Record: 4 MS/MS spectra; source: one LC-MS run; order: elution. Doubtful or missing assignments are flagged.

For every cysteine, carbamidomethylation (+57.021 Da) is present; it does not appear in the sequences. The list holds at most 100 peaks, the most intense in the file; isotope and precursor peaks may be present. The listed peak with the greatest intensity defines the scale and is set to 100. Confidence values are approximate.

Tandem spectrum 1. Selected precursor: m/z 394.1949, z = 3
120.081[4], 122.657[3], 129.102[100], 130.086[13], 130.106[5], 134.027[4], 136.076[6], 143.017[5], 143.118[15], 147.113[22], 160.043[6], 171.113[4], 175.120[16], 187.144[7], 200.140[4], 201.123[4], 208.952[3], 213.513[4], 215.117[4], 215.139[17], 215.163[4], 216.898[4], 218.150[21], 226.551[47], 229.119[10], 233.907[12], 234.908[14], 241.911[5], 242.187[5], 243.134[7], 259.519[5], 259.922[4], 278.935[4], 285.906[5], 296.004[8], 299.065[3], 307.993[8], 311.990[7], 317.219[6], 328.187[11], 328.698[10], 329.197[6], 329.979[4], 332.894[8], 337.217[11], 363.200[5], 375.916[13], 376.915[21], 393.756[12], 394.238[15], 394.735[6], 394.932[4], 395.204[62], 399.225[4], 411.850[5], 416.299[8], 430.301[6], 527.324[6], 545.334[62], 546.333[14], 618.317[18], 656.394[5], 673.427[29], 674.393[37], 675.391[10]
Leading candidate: no peptide assigned

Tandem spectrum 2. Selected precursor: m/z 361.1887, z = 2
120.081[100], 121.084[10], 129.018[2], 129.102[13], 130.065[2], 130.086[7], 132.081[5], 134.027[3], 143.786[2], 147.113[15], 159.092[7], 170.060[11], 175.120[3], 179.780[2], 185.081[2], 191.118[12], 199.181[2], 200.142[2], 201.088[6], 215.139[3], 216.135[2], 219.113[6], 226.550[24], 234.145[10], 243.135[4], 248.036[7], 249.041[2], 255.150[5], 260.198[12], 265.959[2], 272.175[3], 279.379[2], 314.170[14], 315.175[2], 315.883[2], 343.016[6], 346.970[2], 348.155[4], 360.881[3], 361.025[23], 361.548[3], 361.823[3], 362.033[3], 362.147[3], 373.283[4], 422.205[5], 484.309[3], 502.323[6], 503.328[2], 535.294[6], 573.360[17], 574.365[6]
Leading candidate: unassigned

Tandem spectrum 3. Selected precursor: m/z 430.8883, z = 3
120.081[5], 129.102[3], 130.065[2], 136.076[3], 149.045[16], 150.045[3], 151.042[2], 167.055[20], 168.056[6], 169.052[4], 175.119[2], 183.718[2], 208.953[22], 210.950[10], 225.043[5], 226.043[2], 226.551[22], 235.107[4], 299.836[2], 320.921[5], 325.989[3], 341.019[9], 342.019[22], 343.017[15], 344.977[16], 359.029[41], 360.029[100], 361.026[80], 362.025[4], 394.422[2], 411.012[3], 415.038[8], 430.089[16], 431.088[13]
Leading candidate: no reliable match

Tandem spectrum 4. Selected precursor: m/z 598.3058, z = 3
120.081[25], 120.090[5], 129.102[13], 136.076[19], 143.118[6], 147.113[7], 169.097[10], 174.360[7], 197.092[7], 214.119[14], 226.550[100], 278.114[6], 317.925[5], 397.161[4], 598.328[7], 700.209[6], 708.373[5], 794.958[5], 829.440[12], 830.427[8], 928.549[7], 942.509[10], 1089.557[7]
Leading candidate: VNYGGVNFIDTYFRK
Assignment confidence: 90%
Modifications: none; Calculated mass: 1791.8944 Da; Backbone bonds with an ion: 4 of 14; Order not fixed by the main ion series: V1-N2, Y3-N7, I9-R14
Annotation: immonium F at 120.081, immonium Y at 136.076, b2 at 214.119, y1-H2O at 129.102, y7 at 942.509, y8 at 1089.557, b2-NH3 at 197.092, y1 at 147.113, int(YGG) at 278.114

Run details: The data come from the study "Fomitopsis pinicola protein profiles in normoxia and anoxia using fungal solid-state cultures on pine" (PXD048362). Origin (species): Fomitopsis pinicola. Peptides were generated by digestion with trypsin. Data were collected on Orbitrap Exploris 480.